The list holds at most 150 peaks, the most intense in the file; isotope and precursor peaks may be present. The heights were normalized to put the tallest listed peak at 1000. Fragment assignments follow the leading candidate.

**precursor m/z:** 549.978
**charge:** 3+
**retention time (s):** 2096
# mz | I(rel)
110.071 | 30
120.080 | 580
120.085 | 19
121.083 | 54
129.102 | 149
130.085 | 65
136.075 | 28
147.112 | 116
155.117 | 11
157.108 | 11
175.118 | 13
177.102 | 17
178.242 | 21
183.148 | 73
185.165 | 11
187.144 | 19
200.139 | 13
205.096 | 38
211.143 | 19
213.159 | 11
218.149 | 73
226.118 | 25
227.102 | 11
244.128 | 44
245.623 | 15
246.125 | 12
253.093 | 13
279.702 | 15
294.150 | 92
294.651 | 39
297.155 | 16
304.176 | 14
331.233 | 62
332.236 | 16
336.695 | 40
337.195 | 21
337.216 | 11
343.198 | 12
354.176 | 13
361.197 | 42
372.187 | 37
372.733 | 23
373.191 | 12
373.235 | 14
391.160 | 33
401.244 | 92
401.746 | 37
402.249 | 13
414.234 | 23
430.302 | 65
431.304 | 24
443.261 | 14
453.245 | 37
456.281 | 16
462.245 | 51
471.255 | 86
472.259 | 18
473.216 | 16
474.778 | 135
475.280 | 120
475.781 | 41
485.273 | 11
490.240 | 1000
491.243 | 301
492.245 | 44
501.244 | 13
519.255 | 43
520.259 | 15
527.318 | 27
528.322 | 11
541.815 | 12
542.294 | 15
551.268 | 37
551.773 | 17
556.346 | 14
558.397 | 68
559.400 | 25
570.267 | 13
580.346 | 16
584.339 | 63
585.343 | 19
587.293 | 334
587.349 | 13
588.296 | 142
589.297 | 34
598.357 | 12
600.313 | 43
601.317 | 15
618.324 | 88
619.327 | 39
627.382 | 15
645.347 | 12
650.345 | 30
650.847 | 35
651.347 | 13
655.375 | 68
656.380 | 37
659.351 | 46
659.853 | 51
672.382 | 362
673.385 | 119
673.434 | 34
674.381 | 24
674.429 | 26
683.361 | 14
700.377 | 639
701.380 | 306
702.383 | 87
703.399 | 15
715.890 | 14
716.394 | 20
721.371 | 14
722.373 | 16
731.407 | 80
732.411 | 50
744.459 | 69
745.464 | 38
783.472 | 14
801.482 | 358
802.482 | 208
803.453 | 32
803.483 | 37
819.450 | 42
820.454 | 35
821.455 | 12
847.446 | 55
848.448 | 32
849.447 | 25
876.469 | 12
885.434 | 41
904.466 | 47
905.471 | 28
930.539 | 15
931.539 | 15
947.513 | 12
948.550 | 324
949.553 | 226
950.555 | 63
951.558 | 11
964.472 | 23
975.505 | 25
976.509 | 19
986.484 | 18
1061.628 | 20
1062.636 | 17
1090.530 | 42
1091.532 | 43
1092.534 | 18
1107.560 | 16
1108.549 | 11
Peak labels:
ion	m/z
y1	147.112
y2	218.149
y3	331.233
y4	430.302
y5	558.397
y5(2+)	279.702
y6(2+)	337.216
y7	744.459
y7(2+)	372.733
y8	801.482
y8(2+)	401.244
y9	948.550
y9(2+)	474.778
y10	1061.628
b2	304.176
b3	361.197
b4	490.240
b4(2+)	245.623
b5	587.293
b5(2+)	294.150
b6	700.377
b7	847.446
b8	904.466
b9	975.505
b10	1090.530
b12(2+)	659.351
b13(2+)	715.890
y1-H2O	129.102
y1-NH3	130.085
y2-H2O	200.139
y8-H2O	783.472
y9-H2O	930.539
b4-NH3	473.216
b5-NH3	570.267
b12-H2O(2+)	650.345
a4	462.245
a6	672.382
a7	819.450
a8	876.469
a9	947.513
FG-CO internal	177.102
PI-CO internal	183.148
VL-CO internal	185.165
FG internal	205.096
PI internal	211.143
VL internal	213.159
EP internal	227.102
DK internal	244.128
DKV internal	343.198
GADK internal	372.187
FGAD internal	391.160
ADKV internal	414.234
DKVL internal	456.281
immonium F	120.080
immonium F isotope	121.083
b5(2+) isotope	294.651
y3 isotope	332.236
GADK internal isotope	373.191
y7(2+) isotope	373.235
y8(2+) isotope	401.746
y8(2+) 2nd isotope	402.249
y4 isotope	431.304
y9(2+) isotope	475.280
y9(2+) 2nd isotope	475.781
b4 isotope	491.243
b4 2nd isotope	492.245
y5 isotope	559.400
b5 isotope	588.296
b5 2nd isotope	589.297
b12-H2O(2+) isotope	650.847
b12-H2O(2+) 2nd isotope	651.347
b12(2+) isotope	659.853
a6 isotope	673.385
b6 isotope	701.380
b6 2nd isotope	702.383
b13(2+) isotope	716.394
y7 isotope	745.464
y8 isotope	802.482
y8 2nd isotope	803.483
a7 isotope	820.454
a7 2nd isotope	821.455
b7 isotope	848.448
b7 2nd isotope	849.447
b8 isotope	905.471
y9-H2O isotope	931.539
y9 isotope	949.553
y9 2nd isotope	950.555
y9 3rd isotope	951.558
b9 isotope	976.509
y10 isotope	1062.636
b10 isotope	1091.532
b10 2nd isotope	1092.534
Call: RFGEPIFGADKVLAK
How sure: 0.99
PTMs: none | Elemental formula: C77H122N20O20 | Explained intensity: 84% | Bond coverage: 13 of 14 | Protein match: Small ribosomal subunit protein uS4 (rpsD, A0A0H5BM77) | Organism: Prevotella intermedia | Observed mass: 1646.912 Da | Order not fixed by the main ion series: R1-F2

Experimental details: The sample was taken from Prevotella intermedia ATCC 25611 = DSM 20706. The sample: strain: ATCC 25611; medium: brain-heart infusion and tryptic soy broth with hemin, vitamin K and cysteine; time: 24 h growth. The digesting enzyme was trypsin. These spectra were measured on Orbitrap Fusion Lumos.